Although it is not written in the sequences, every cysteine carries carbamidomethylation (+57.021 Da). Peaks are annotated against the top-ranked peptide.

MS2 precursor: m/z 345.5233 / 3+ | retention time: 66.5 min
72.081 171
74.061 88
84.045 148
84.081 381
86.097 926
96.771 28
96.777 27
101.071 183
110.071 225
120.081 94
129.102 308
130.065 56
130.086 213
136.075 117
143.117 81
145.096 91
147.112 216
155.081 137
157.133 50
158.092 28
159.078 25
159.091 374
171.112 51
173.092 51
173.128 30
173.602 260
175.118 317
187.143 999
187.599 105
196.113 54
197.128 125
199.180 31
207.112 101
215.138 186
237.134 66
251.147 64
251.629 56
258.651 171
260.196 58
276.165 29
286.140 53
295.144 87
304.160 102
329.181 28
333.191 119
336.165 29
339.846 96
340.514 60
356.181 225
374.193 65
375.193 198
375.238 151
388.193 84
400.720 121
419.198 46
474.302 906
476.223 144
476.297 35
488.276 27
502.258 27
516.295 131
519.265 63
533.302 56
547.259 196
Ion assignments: V immonium = 72.081 | y1^2 = 74.061 | Q-NH3 immonium = 84.045 | K-NH3 immonium = 84.081 | L/I immonium = 86.097 | Q immonium = 101.071 | H immonium = 110.071 | y1-H2O = 129.102 | y1-NH3 = 130.086 | y1 = 147.112 | W immonium = 159.091 | b3^2 = 187.599 | b2 = 237.134 | b4^2 = 251.629 | b5-H2O^2 = 286.140 | b5^2 = 295.144 | int(QSL) = 329.181 | y2 = 333.191 | prec-NH3^3 = 339.846 | b3-H2O = 356.181 | b3 = 374.193 | b4 = 502.258 | y4 = 533.302
Matches:
- HVHQSLWK	0.95
PTMs: none | Calculated mass: 1033.5457 Da | Precursor mass error: +2.2 ppm | Share of listed intensity explained: 43% | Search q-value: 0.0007 | Specificity: one end was not made by the enzyme | Stretches of unproven order: H1-V2

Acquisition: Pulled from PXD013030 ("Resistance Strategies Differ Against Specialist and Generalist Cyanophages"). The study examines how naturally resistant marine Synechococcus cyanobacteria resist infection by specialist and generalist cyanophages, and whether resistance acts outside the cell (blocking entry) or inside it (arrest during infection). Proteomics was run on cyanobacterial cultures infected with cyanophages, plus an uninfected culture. Sample details: organism: Synechococcus; treatment: cyanophage infection. The proteins had been digested by trypsin. Fragmentation was carried out by HCD, with Q Exactive as the instrument.